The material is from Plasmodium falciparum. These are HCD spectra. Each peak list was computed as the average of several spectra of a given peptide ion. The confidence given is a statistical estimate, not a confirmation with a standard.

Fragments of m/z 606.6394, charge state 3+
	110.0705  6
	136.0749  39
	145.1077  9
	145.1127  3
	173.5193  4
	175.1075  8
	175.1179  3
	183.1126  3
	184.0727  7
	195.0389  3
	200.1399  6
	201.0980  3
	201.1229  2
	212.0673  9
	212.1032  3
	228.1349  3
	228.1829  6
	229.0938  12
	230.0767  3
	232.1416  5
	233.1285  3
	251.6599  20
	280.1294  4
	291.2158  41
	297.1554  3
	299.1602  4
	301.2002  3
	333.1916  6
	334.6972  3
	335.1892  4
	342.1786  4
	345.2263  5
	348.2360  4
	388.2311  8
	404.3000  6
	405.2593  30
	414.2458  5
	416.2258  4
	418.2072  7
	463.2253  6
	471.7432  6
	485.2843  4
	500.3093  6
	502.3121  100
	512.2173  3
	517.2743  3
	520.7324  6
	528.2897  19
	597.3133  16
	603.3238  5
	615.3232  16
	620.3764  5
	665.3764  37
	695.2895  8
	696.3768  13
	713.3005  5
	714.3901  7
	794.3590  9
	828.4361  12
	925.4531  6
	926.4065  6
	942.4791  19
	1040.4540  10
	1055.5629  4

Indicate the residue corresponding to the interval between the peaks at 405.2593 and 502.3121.
The gap comes to 97.0528. The residue that fits is proline (P), residue mass 97.0528.

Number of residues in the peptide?
A total of 13 residues.

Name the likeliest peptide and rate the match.
(+144.10)-SIS(+79.97)NSVNNIYPNK(+144.10), 99%

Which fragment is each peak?
291.2158 y1, 405.2593 y2, 502.3121 y3, 251.6599 y3²⁺, 665.3764 y4, 333.1916 y4²⁺, 232.1416 b1, 345.2263 b2, 713.3005 b5, 926.4065 b7, 1040.4540 b8, 388.2311 y2-NH3, 485.2843 y3-NH3, 414.2458 b3-H3PO4, 528.2897 b4-H3PO4, 615.3232 b5-H3PO4, 695.2895 b5-H2O, 714.3901 b6-H3PO4, 794.3590 b6-H2O, 828.4361 b7-H3PO4, 942.4791 b8-H3PO4, 1055.5629 b9-H3PO4, 200.1399 internal NI-CO, 201.0980 internal NN-CO, 212.1032 internal PN, 228.1349 internal NI, 229.0938 internal NN, 342.1786 internal NNI, 136.0749 imm Y, 145.1077 whole tag

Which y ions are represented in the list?
y1, y2, y3 and y4.